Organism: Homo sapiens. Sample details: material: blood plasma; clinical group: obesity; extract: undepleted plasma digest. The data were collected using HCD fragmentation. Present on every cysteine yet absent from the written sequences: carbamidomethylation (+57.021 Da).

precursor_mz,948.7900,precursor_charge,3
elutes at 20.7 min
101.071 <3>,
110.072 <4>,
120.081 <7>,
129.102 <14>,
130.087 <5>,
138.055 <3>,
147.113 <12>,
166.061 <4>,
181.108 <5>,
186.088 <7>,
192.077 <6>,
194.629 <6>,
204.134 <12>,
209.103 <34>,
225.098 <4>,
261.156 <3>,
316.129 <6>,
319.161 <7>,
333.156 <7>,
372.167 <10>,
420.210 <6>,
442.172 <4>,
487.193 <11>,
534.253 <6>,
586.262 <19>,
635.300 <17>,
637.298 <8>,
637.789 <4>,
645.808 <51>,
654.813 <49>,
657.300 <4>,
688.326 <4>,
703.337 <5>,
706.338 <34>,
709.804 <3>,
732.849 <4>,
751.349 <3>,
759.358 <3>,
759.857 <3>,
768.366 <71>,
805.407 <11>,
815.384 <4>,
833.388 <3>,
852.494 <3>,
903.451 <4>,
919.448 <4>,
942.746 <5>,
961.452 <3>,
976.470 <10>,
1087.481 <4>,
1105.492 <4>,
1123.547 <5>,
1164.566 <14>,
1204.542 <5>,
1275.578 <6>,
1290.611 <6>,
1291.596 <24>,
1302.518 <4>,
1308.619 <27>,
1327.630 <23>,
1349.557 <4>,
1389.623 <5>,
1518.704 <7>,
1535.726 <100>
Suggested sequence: GSVDFGRKWDPYKQGFGNVATNTDGK
Confidence: highly likely, 90%
Next best: nothing close
Chemical formula: C126H186N36O40 | Intensity explained: 43% | Backbone bonds with an ion: 12 of 25 | Organism: Homo sapiens | Neutral mass: 2843.348 Da | Order not fixed by the main ion series: G1-K13, Q14-G15
Assigned peaks:
- imm Q, 101.071
- imm F, 120.081
- y1-H2O, 129.102
- y1-NH3, 130.087
- y1, 147.113
- y2, 204.134
- y3, 319.161
- internal-QGF, 333.156
- y4, 420.210
- y5, 534.253
- y6, 635.300
- y13-H2O²⁺, 645.808
- y13²⁺, 654.813
- y7-H2O, 688.326
- y7, 706.338
- y8, 805.407
- y9, 919.448
- y10, 976.470
- y11, 1123.547
- y13-H2O, 1290.611
- y13-NH3, 1291.596
- y13, 1308.619